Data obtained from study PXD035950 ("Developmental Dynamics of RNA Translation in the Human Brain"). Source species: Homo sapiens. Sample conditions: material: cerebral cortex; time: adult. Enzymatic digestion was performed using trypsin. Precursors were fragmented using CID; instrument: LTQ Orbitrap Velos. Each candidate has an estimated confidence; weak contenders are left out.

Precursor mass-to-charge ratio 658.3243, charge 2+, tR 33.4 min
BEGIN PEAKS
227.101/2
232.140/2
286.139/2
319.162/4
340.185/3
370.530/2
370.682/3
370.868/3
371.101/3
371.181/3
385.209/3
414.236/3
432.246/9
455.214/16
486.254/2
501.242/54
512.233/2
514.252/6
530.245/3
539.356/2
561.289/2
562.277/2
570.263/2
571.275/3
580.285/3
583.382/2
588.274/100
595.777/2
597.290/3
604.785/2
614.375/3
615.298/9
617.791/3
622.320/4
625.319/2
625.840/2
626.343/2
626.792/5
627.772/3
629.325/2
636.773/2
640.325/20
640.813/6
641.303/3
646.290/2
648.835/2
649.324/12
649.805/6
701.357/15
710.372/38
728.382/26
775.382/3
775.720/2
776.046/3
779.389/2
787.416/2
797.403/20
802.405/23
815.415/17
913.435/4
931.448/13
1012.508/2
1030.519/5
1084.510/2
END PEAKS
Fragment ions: y2 at 232.140, y5 at 501.242, y6 at 588.274, y7 at 701.357, y8 at 802.405, y9 at 931.448, y10 at 1030.519, y11^2 at 580.285, b3 at 286.139, b4 at 385.209, b5 at 514.252, b6 at 615.298, b7 at 728.382, b8 at 815.415, b11 at 1084.510, y6-H2O at 570.263, y9-H2O at 913.435, y10-H2O at 1012.508, y11-H2O^2 at 571.275, b6-H2O at 597.290, b7-H2O at 710.372, b8-H2O at 797.403, a5 at 486.254, a8 at 787.416, prec-H2O^2 at 649.324
Proposed sequence: GVQ[+0.9840]VETISPGDGR (0.90)
Calculated monoisotopic mass: 1314.6416 Da
Precursor mass error: -5.7 ppm
Matched intensity: 72%
Bonds covered: 8 of 12
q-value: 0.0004
Source protein: Peptidyl-prolyl cis-trans isomerase FKBP1A (FKBP1A, P62942)
Location: 2-14
Species: Homo sapiens
Neutral mass: 1314.634 Da
Order not shown by the fragments: G1-V2, P9-D11, G12-R13